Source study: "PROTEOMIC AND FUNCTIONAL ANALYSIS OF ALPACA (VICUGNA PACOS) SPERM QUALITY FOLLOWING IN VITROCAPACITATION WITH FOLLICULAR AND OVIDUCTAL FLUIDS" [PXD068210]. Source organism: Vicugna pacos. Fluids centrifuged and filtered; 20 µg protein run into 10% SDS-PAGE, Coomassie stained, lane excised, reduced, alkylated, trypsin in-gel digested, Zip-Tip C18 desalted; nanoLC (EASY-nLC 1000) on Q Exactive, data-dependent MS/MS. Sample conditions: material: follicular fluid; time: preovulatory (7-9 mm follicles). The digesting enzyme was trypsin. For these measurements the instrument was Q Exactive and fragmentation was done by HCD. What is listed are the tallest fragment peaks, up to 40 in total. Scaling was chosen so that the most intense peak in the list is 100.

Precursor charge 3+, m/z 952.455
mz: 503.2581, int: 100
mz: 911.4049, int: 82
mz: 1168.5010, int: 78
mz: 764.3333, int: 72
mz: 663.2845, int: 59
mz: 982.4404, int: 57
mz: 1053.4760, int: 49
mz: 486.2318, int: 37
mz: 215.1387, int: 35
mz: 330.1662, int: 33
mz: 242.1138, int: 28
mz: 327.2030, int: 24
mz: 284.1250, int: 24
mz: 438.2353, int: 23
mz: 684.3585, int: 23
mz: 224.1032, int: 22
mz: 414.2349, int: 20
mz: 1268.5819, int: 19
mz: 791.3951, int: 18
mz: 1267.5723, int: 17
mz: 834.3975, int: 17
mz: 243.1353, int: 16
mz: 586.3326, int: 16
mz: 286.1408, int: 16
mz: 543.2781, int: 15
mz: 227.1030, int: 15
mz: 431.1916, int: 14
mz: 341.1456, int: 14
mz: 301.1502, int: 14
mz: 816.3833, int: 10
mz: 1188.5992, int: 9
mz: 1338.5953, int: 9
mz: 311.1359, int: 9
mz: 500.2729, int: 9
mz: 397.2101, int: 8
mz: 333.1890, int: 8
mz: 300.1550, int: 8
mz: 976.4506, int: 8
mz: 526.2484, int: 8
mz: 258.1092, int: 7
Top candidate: [Carbamyl]-LEKEFGSPSGITLDAVDAAFTC[Carbamidomethyl]PGSSR, tentative; LEK[Carbamyl]EFGSPSGITLDAVDAAFTC[Carbamidomethyl]PGSSR, tentative
Protein match: Hemopexin (HPX, A0A6I9I7Y0) | Organism: Vicugna pacos | Measured neutral mass: 2854.343 Da
Fragment matches (best match):
- 215.1387: int IT
- 224.1032: int GSP-H2O
- 242.1138: int GSP
- 258.1092: int DAA
- 286.1408: b2
- 300.1550: int LDA
- 330.1662: int TLD
- 397.2101: b3-NH3
- 414.2349: b3
- 486.2318: y5-NH3
- 503.2581: y5
- 526.2484: b4-NH3
- 543.2781: b4
- 663.2845: y6
- 764.3333: y7
- 816.3833: b7-H2O
- 834.3975: b7
- 911.4049: y8
- 982.4404: y9
- 1053.4760: y10
- 1168.5010: y11
- 1188.5992: b11
- 1267.5723: y12
- 1268.5819: y12 iso1
- 1338.5953: y13